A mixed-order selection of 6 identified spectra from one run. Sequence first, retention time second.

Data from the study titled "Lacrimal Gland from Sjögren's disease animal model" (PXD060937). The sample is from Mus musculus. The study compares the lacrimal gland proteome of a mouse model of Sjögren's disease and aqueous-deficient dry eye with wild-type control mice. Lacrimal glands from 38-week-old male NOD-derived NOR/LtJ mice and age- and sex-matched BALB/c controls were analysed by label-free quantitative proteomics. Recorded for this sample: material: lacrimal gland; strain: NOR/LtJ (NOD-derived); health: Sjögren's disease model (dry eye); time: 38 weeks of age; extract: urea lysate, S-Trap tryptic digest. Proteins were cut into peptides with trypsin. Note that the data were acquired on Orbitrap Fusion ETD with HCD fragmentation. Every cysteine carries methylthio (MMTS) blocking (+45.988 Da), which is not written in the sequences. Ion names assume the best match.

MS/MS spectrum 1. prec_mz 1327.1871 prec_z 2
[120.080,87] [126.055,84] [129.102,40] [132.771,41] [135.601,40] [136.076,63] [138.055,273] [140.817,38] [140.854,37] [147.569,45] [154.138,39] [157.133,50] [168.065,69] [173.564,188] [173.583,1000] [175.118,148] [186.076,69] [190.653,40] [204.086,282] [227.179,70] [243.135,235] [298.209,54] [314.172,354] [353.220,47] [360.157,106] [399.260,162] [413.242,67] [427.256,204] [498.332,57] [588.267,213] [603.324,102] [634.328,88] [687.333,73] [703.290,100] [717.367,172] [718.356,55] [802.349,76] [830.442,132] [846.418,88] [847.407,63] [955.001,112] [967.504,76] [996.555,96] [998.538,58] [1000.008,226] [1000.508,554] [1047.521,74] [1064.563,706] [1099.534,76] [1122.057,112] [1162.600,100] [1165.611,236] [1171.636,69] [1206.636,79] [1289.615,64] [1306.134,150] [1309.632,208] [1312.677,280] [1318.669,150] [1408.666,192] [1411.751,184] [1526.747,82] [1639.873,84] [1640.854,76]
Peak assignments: y9 at 1064.56, b3 at 314.17, y11 at 1312.68, y10 at 1165.61, b2 at 243.14, y17++ at 1000.01, int. PFDLD at 588.27, b4 at 427.26, y12 at 1411.75, y6 at 717.37, a4 at 399.26, prec-NH3++ at 1318.67, y1 at 175.12, int. DPF at 360.16, y5 at 603.32, immonium F at 120.08, y14 at 1639.87, y8 at 967.50, int. PFDLDV at 687.33, int. ALID at 413.24
Hits:
1. LEALIDPFDLDVFTPHLNSNLNR - very high, 99%
Eluted at 93.4 min

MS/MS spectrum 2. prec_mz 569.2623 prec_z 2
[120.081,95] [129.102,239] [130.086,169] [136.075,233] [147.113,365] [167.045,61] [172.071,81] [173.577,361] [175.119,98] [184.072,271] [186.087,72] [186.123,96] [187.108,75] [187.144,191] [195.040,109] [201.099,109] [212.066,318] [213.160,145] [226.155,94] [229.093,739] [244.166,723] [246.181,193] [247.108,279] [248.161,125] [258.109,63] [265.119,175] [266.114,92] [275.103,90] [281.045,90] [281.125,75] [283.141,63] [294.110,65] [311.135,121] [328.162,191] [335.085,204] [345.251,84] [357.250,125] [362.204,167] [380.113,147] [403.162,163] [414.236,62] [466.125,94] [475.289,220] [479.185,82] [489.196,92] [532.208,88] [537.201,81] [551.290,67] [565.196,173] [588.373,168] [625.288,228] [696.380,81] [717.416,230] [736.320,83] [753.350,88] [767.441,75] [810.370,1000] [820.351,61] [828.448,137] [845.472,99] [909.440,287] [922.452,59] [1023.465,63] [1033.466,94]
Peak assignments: y7 at 810.37, b2 at 229.09, y1 at 147.11, b2-NH3 at 212.07, y8 at 909.44, y1-H2O at 129.10, y5 at 625.29, int. GQC at 335.09, y2 at 246.18, b3 at 328.16, y1-NH3 at 130.09, int. CMV at 380.11, b3-NH3 at 311.14, a2 at 201.10, int. GQCM at 466.13, y6 at 753.35, y3 at 345.25, y6-NH3 at 736.32, int. CMVV at 479.19, y9 at 1023.47
Hits:
1. NNVGQCMVVK - very high, 99%
Eluted at 41.6 min

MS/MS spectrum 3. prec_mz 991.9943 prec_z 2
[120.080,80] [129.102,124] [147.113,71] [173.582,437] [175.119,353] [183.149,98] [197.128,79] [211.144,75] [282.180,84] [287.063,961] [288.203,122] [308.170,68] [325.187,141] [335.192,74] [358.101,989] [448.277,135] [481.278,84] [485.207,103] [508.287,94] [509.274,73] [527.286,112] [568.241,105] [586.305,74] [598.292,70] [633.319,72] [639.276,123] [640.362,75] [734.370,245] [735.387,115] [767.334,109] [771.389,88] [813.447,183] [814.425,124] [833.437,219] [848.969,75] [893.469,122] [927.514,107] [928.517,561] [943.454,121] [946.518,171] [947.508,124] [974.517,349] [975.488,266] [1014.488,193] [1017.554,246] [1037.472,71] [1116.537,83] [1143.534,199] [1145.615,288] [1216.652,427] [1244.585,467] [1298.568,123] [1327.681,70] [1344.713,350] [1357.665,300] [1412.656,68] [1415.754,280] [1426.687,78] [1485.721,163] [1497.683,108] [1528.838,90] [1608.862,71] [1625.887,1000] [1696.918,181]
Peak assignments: y15 at 1625.89, b3 at 358.10, b2 at 287.06, y8-H2O at 928.52, y11 at 1216.65, y1 at 175.12, y12 at 1344.71, y10 at 1145.62, y13 at 1415.75, y9 at 1017.55, y6 at 734.37, y7 at 833.44, y15++ at 813.45, y16 at 1696.92, y8 at 946.52, b6 at 639.28, b7 at 767.33, b5 at 568.24, int. PL-CO at 183.15, y14 at 1528.84, int. PLAQA at 481.28, int. APL at 282.18, int. PL at 211.14, y16++ at 848.97, y5 at 633.32, y15-NH3 at 1608.86, b10 at 1037.47, y12-NH3 at 1327.68
Hits:
1. CHAPLAQAQALVTSELER - very high, 99%
Apparently also in the isolation window: SSEPVQLTEAETEYFVR (2+, m/z 992.98): y7 at 943.45, y8 at 1014.49, y9 at 1143.53, y10 at 1244.59, y11 at 1357.67, y12 at 1485.72
Eluted at 71.0 min

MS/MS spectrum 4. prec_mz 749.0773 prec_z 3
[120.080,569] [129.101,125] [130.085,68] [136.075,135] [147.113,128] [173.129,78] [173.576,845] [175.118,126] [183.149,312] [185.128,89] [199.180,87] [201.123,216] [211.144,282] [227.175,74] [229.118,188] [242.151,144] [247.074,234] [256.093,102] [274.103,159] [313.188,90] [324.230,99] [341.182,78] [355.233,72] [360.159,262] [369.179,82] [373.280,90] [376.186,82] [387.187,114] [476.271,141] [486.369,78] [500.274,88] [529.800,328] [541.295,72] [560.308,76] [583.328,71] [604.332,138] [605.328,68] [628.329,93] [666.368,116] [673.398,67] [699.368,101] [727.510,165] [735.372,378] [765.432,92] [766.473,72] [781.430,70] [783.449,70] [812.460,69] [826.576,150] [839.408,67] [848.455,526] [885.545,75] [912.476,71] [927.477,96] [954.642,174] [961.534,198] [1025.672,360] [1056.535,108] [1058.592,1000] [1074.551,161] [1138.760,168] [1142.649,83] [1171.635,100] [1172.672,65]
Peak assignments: y9 at 1058.59, immonium F at 120.08, y7 at 848.46, y6 at 735.37, y9++ at 529.80, int. LP-CO at 183.15, int. LP at 211.14, int. TV at 201.12, y8 at 961.53, int. LD at 229.12, b10 at 1074.55, b3 at 274.10, int. LQ at 242.15, y4 at 476.27, y5 at 604.33, y1 at 147.11, y1-H2O at 129.10, b4 at 387.19, b10-H2O at 1056.54, b3-H2O at 256.09, b7 at 699.37, int. LPL at 324.23, b9 at 927.48, b6 at 628.33, int. LQA at 313.19, int. AL at 185.13, b5 at 500.27, int. LL-CO at 199.18, b4-H2O at 369.18, int. LDF at 376.19, int. TV-CO at 173.13, int. LL at 227.18, int. LLQ at 355.23, int. PLLMQ at 583.33, b8 at 812.46, y1-NH3 at 130.09
Hits:
1. GDTLLQALDFLPLLMQTVEK - very high, 99%
Apparently also in the isolation window: MDILAQVLQILLK (2+, m/z 749.46): b2 at 247.07, b3 at 360.16, y3 at 373.28, y4 at 486.37, y6 at 727.51, y7 at 826.58, y9 at 1025.67, y10 at 1138.76
Eluted at 122.0 min

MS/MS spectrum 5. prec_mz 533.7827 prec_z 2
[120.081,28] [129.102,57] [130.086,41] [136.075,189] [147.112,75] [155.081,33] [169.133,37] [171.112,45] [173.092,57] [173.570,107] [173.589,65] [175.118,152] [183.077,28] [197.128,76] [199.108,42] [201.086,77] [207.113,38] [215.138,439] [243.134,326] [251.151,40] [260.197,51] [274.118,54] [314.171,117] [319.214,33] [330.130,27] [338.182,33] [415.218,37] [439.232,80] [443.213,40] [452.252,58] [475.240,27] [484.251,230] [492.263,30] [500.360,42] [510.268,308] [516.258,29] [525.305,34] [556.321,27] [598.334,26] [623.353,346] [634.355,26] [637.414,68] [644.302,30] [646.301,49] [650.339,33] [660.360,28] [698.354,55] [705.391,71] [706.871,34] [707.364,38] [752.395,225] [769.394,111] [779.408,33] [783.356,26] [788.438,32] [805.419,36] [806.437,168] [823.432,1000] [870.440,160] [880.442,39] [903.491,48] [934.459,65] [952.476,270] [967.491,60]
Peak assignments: y9++ at 484.25, y8-CH4SO at 806.44, y8 at 870.44, y7 at 769.39, b2 at 197.13, y1 at 147.11, y7-CH4SO at 705.39, y9 at 967.49, y9-CH4SO++ at 452.25, y1-H2O at 129.10, y6 at 698.35, y2 at 260.20, y9-CH4SO at 903.49, y1-NH3 at 130.09, a2 at 169.13, immonium F at 120.08, y9-H2O++ at 475.24, y6-CH4SO at 634.36
Hits:
1. VPTAM[Oxidation]FSGLK - very high, 98%
Apparently also in the isolation window: LEAEIATYR (2+, m/z 533.28): y1 at 175.12, b2 at 243.13, b3 at 314.17, y2 at 338.18, y3 at 439.23, b4 at 443.21, y4 at 510.27, y5 at 623.35, y6 at 752.40, y7 at 823.43, y8 at 952.48
Eluted at 41.9 min

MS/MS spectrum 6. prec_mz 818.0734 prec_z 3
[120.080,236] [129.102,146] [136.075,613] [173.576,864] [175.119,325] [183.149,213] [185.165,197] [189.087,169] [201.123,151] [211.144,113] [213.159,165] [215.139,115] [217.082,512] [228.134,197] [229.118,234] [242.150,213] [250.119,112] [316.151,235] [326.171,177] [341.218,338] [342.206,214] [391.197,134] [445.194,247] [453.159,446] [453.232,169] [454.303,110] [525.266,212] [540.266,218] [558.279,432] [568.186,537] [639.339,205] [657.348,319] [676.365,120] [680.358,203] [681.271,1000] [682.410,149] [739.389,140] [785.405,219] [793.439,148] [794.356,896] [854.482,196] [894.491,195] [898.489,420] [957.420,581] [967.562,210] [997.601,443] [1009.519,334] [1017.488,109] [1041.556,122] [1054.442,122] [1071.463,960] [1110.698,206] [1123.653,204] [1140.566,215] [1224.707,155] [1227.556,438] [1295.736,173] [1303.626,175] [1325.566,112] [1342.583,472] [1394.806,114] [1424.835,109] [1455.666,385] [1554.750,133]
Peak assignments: y5 at 681.27, y8 at 1071.46, y6 at 794.36, immonium Y at 136.08, y7 at 957.42, y4 at 568.19, b2 at 217.08, y11 at 1342.58, y3 at 453.16, y10 at 1227.56, b5 at 558.28, b8 at 898.49, y12 at 1455.67, int. LVQ at 341.22, y1 at 175.12, b6 at 657.35, b4 at 445.19, b3 at 316.15, int. EV at 229.12, b7 at 785.41, b5-H2O at 540.27, int. VEL at 342.21, int. QL at 242.15, b6-H2O at 639.34, int. VQ at 228.13, int. LV-CO at 185.17, a2 at 189.09, int. LV at 213.16, int. EV-CO at 201.12, int. NYL at 391.20, y8-NH3 at 1054.44, int. LVQL at 454.30
Hits:
1. SEVELVQLVIDGVNYLIDCER - very high, 99%
Eluted at 131.1 min